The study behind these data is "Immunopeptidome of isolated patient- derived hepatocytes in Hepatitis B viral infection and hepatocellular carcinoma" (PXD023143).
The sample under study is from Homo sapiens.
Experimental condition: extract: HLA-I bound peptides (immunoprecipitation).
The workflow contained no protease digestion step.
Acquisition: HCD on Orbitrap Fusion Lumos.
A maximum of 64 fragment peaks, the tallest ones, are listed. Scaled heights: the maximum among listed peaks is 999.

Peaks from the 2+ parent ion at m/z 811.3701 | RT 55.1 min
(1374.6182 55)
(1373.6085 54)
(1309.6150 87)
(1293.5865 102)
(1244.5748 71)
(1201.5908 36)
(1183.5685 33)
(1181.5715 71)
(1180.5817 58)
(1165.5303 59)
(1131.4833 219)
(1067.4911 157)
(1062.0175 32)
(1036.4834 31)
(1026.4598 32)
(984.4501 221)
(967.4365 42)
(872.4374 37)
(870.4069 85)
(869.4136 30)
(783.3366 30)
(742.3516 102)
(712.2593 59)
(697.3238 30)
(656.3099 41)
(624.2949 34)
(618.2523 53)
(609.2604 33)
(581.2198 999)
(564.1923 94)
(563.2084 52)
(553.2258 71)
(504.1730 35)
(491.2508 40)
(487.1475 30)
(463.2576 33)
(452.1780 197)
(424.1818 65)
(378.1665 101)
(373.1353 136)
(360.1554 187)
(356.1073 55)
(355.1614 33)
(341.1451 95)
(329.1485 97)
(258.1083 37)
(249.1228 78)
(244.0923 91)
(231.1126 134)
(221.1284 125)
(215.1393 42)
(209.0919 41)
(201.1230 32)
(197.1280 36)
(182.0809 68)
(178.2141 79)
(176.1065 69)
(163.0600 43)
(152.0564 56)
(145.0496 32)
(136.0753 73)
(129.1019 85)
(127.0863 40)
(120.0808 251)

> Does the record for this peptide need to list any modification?
Yes, record oxidation on M5.

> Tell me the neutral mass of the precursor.
With 1.00728 as the proton mass, (m/z − 1.00728) × 2 = 1620.726 Da.

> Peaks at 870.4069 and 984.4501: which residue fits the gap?
The step is 114.0432; asparagine (N) has residue mass 114.0429 and matches it.

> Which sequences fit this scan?
FTEIM[Oxidation]NQREQFY
Estimated confidence: near certain, 99%
Other possibilities: n/a

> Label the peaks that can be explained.
- 182.0809: y(1)
- 329.1485: y(2)
- 742.3516: y(5)
- 870.4069: y(6)
- 984.4501: y(7)
- 1131.4833: y(8)
- 1244.5748: y(9)
- 1373.6085: y(10)
- 249.1228: b(2)
- 378.1665: b(3)
- 491.2508: b(4)
- 1036.4834: b(8)
- 1165.5303: b(9)
- 1293.5865: b(10)
- 967.4365: y(7)-NH3
- 1067.4911: y(8)-CH4SO
- 1309.6150: y(10)-CH4SO
- 231.1126: b(2)-H2O
- 360.1554: b(3)-H2O
- 221.1284: a(2)
- 463.2576: a(4)
- 120.0808: imm(F)
- 136.0753: imm(Y)
- 1374.6182: y(10) isotope

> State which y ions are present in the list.
y1, y2, y5, y6, y7, y8, y9 and y10.